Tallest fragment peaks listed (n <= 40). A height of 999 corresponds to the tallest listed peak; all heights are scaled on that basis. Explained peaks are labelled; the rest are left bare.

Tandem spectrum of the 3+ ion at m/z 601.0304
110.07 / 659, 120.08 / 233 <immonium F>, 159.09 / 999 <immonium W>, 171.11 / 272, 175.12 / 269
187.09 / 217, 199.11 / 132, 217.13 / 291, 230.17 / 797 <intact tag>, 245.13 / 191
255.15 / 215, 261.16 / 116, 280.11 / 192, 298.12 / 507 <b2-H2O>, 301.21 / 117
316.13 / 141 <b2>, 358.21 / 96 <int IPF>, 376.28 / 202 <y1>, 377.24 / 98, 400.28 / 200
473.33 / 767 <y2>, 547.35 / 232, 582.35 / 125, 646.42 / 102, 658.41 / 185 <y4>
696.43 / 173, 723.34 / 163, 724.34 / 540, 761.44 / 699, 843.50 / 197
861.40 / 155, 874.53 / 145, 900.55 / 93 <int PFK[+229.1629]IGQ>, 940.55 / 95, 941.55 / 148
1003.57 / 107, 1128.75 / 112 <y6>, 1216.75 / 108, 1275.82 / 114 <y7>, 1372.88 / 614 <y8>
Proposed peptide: [+42.0106]-SWIPFK[+229.1629]IGQPK[+229.1629] (99%)
Modifications: acetylation on the N-terminus, a TMT 6/10/11-plex tag on K6 and a TMT 6/10/11-plex tag on K11 | Formula: C82[13C]8H139N17[15N]2O19 | Calculated mass: 1800.0704 Da | Protein: Bridging integrator 3 (BIN3, Q9NQY0) | Measured neutral mass: 1800.069 Da | Residues whose order the peaks leave open: S1-W2, K6-I7, G8-Q9

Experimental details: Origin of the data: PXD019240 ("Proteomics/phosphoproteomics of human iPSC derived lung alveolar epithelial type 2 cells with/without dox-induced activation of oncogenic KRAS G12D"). The sample derives from Homo sapiens. The sample: strain: iPSC line with NKX2-1 GFP and SFTPC tdTomato reporters; material: iPSC-derived alveolar epithelial type 2 cells; genotype: doxycycline-inducible KRAS G12D in AAVS1; extract: whole proteome; tmt mix: doxycycline vs vehicle. The digestion used trypsin. The data come from Q Exactive HF-X. The peak lists were processed by MaxQuant, which moves fragments of known charge to their 1+ m/z.